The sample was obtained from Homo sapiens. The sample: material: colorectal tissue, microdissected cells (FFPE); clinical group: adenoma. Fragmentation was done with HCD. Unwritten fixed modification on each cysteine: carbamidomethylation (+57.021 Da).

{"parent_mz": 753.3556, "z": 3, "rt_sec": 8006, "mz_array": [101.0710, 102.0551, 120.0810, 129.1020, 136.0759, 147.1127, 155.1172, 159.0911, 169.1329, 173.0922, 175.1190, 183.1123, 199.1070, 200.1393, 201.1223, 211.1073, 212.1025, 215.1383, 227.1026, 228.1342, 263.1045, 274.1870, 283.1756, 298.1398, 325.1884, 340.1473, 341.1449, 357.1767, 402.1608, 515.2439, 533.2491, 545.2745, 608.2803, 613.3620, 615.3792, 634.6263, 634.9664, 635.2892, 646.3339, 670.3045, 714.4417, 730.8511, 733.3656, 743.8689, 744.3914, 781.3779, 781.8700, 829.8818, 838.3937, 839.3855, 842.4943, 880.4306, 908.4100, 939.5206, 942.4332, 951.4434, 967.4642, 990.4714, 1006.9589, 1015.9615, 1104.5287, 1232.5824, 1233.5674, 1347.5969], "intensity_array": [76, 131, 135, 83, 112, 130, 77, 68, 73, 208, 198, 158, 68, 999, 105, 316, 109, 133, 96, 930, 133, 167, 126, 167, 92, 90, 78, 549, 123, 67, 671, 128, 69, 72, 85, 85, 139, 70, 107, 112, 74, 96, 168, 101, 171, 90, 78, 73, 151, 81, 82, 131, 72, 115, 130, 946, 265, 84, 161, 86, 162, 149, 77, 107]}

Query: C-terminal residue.
Arginine (R).

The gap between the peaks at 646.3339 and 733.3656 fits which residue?
Gap: 87.0317 | Match: serine (S) | Residue mass: 87.0320

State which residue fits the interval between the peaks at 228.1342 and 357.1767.
Taking the difference yields 129.0425, in agreement with glutamate (E), residue mass 129.0426.

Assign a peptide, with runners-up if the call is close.
NLEPENTLDQHSFSLPTCR
P(correct): 0.99

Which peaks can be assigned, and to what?
y1 +R 175.1190; y4 +PTC 533.2491; y5 +L 646.3339; y6 +S 733.3656; y7 +F 880.4306; y8 +S 967.4642; y9 +H 1104.5287; y10 +Q 1232.5824; y12^2 +LD 730.8511; y13^2 +T 781.3779; y14^2 +N 838.3937; y16^2 +PE 951.4434; y17^2 +E 1015.9615; b2 +NL 228.1342; b3 +E 357.1767; y4-18 515.2439; y10-17^2 608.2803; y14-17^2 829.8818; y16-18^2 942.4332; y17-18^2 1006.9589; b2-17 211.1073; b3-17 340.1473; a2 200.1393; int SL-18 183.1123; int PT 199.1070; int SL 201.1223; int TL 215.1383; int EP 227.1026; int PEN 341.1449; int PENTLD 670.3045; immonium Q 101.0710; immonium E 102.0551; immonium F 120.0810

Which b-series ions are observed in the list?
b2 and b3.

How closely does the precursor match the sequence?
Calculated m/z: 753.3551; error: +0.7 ppm.

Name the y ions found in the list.
y1, y4, y5, y6, y7, y8, y9, y10, y12, y13, y14, y16 and y17.